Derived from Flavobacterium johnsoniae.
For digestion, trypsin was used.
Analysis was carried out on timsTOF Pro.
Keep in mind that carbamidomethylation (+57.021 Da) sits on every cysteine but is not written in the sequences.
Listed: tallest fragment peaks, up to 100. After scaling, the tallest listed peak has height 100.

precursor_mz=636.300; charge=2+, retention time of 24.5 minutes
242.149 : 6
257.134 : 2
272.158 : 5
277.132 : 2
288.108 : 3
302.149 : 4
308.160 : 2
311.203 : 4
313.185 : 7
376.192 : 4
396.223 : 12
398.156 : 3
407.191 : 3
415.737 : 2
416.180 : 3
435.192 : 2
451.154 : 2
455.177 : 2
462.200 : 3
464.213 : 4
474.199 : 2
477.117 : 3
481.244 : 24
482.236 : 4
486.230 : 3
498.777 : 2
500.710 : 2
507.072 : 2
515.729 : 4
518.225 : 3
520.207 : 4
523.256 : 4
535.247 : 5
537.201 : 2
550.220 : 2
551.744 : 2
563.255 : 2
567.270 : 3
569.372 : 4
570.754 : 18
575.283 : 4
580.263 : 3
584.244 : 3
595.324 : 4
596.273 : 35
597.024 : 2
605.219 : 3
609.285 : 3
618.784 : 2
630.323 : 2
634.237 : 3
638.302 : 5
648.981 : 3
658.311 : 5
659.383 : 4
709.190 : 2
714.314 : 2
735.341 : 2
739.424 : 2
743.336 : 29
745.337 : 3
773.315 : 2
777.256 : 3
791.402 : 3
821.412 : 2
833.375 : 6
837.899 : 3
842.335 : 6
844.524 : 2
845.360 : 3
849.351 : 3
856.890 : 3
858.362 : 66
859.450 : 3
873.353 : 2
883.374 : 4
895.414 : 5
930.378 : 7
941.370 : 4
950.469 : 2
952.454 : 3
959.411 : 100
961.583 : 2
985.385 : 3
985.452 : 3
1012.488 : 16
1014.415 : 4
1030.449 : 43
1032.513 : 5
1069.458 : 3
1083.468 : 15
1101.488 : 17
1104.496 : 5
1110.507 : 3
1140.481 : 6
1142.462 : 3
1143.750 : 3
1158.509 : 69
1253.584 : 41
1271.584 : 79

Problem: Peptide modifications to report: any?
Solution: No, there is none to report.

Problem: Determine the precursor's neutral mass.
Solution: By the relation M = (m/z − 1.00728) × 2, M is 1270.585 Da.

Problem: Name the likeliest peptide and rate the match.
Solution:
* IGAATDFDGNYK (prob. 99%)

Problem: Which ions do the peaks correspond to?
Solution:
- b3, 242.149
- b4, 313.185
- b5-H2O, 396.223
- y3-NH3, 407.191
- y4-NH3, 464.213
- y4, 481.244
- y9++, 515.729
- y11-H2O++, 570.754
- y5, 596.273
- y6, 743.336
- y7, 858.362
- y8, 959.411
- y9, 1030.449
- y10-H2O, 1083.468
- y10, 1101.488
- y11, 1158.509
- prec, 1271.584

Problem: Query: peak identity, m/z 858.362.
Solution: The ion observed at m/z 858.362 is y7. It represents the last 7 residues (DFDGNYK), charge 1+.

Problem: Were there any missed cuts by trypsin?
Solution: None were missed.

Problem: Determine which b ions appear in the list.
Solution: b3 and b4.